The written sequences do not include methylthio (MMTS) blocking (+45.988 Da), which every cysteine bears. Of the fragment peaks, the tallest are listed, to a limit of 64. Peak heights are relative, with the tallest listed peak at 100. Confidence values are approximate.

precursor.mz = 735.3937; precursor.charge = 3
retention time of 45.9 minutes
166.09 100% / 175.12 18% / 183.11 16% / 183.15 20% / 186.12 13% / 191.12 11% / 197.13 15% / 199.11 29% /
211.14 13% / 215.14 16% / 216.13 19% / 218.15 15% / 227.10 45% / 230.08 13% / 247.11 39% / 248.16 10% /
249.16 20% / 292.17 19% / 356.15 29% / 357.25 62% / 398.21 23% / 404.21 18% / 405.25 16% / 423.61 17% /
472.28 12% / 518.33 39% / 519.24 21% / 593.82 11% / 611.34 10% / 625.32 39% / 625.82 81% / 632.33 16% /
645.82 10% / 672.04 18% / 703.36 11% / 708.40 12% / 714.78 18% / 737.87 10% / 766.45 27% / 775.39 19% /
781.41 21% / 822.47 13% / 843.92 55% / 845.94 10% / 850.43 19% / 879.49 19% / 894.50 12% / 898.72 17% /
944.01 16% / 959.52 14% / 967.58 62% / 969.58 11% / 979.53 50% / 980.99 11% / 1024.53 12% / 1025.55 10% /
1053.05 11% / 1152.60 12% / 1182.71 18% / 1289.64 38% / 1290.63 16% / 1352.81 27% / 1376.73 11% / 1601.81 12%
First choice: VM[Oxidation]AENQYGLSKPALTIDPIK, 99%
Chemical formula: C98H162N24O31S | Theoretical neutral mass: 2203.1559 Da | Intensity explained: 25% | Precursor neutral mass: 2203.159 Da | Residues whose order the peaks leave open: Q6-Y7, G8-L9, S10-K11, P12-I16, P18-K20
Marked peaks: 357.25 y3, 472.28 y4, 967.58 y9, 1182.71 y11, 1352.81 y13, 822.47 y15++, 879.49 y16++, 944.01 y17++, 979.53 y18++, 1053.05 y19++, 247.11 b2, 183.11 b2-CH4SO, 1601.81 b15-H2O, 611.34 int. PALTID

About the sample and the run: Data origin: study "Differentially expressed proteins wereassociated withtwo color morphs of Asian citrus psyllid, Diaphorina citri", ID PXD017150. Species sampled: Diaphorina citri. Protein digestion was performed with trypsin. Data acquired on Q Exactive.